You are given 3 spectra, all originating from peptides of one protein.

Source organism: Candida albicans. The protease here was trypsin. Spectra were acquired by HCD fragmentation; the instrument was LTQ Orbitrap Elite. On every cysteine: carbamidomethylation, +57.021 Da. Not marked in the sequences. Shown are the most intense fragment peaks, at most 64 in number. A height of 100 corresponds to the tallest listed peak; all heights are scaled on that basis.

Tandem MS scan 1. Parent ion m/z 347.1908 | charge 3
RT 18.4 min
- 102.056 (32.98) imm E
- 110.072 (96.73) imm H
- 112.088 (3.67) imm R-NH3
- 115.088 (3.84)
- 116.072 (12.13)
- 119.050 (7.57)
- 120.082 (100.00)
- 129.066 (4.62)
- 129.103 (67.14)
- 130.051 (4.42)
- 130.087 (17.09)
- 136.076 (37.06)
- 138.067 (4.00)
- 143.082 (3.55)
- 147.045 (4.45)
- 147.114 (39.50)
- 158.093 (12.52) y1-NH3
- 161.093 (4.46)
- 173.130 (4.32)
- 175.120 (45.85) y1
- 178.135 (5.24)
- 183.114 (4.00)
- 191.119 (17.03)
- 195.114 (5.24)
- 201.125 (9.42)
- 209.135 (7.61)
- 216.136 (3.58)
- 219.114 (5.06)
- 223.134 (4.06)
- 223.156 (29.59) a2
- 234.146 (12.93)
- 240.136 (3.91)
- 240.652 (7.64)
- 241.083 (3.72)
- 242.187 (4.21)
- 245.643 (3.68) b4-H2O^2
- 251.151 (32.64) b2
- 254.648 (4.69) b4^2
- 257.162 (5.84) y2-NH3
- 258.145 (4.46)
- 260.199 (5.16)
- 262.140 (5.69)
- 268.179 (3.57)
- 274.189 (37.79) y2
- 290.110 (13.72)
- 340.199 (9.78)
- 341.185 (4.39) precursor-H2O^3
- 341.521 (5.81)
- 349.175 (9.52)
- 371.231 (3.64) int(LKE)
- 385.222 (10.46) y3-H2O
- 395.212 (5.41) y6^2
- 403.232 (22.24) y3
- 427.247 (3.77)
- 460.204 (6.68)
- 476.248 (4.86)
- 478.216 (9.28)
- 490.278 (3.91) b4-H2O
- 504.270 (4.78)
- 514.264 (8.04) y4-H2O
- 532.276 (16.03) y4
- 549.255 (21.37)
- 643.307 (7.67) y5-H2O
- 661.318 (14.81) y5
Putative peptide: HLKEEEVR
Confidence: 99%

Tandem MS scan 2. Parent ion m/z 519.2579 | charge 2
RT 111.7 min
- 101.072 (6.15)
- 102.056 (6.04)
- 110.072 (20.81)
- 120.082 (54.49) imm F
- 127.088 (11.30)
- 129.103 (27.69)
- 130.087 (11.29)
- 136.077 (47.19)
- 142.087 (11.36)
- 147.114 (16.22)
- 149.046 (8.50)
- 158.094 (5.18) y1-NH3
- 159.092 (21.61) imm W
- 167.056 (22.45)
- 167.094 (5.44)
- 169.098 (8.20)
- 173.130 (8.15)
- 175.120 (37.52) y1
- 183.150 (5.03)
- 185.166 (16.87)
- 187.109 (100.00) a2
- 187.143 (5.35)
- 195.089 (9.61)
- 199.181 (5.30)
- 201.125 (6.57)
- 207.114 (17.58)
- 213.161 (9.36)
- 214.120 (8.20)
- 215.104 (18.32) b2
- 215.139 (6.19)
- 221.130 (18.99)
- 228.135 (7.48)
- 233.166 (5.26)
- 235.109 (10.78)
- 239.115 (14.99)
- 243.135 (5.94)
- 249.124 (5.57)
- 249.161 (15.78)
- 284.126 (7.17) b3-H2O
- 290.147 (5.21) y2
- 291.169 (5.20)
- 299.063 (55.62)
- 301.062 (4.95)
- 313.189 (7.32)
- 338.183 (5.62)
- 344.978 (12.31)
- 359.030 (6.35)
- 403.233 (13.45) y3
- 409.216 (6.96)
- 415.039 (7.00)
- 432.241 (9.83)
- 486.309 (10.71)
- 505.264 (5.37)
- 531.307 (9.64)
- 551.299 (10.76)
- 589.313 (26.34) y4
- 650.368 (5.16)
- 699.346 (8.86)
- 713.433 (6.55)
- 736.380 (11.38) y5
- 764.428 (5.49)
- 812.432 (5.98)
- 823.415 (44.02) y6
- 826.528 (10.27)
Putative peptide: DVSFWLDR
Confidence: 99%

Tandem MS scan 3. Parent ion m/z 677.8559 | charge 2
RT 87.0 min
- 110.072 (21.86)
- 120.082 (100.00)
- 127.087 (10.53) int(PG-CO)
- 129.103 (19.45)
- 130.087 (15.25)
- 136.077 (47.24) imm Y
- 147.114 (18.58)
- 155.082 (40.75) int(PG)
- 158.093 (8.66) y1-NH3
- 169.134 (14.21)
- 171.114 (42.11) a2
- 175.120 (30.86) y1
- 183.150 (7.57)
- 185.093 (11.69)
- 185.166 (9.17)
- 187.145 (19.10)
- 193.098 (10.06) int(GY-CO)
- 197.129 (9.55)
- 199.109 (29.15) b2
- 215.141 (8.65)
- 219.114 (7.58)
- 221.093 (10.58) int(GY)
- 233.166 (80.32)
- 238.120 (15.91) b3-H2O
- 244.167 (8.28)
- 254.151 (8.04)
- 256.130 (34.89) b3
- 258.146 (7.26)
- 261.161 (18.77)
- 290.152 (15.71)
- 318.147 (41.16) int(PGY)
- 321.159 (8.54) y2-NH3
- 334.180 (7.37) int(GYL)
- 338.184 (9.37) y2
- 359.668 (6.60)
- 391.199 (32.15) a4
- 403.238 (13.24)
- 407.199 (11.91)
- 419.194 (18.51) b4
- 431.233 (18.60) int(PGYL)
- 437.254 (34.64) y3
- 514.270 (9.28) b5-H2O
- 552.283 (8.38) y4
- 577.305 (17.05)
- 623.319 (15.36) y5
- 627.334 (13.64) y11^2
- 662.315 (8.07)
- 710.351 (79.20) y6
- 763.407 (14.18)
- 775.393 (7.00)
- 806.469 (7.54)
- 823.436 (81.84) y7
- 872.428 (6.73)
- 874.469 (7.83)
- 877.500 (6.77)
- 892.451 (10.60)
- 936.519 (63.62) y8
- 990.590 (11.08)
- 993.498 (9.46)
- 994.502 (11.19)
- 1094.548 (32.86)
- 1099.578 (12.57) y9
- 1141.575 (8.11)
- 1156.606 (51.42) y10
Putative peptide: TPGYLISADVYR
Confidence: 99%
Likely interfering peptide: FITTESVGLMEK, charge 2, m/z 677.85; its peaks: 147.114 is y1 | 261.161 is b2 | 407.199 is y3 | 577.305 is y5 | 763.407 is y7 | 892.451 is y8 | 993.498 is y9 | 1094.548 is y10

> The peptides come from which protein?
Phenylalanine--tRNA ligase, mitochondrial (MSF1, Q5AD28).

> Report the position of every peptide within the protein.
TPGYLISADVYR (137-148), HLKEEEVR (212-219), DVSFWLDR (363-370).

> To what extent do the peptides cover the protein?
Of 446 residues, they cover 28 (6%).